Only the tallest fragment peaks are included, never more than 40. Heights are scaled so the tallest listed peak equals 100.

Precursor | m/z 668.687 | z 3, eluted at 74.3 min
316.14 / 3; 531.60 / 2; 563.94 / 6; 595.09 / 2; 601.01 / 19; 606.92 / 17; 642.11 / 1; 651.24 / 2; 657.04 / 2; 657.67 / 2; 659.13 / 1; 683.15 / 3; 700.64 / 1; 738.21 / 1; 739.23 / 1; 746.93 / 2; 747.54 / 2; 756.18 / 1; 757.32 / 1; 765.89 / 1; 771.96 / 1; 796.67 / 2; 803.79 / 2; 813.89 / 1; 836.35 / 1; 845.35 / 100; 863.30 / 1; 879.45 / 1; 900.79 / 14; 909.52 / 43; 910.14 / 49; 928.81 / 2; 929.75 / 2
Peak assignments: 683.15 is y12++, 746.93 is y13++ +Q, 531.60 is y14+++ +V, 845.35 is y15++ +P, 563.94 is y15+++, 909.52 is y16++ +E, 606.92 is y16+++, 316.14 is b3 +SVE, 929.75 is b17++, 601.01 is y16-H2O+++ or y16-NH3+++, 900.79 is y16-H2O++ or y16-NH3++
Possible identities:
* SVEPVQDTTLLVHFFGSK (confidence 0.90)
Mods: none | Calculated monoisotopic mass: 2003.0364 Da | Residues the ladder does not order: S1-V2, D7-S17

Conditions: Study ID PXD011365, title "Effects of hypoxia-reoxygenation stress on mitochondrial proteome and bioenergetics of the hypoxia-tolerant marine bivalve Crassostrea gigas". Taxon: Magallana gigas. Sample details: material: gill mitochondria. Proteolysis: trypsin. These are CID spectra. Fragment tolerance: 0.5 m/z.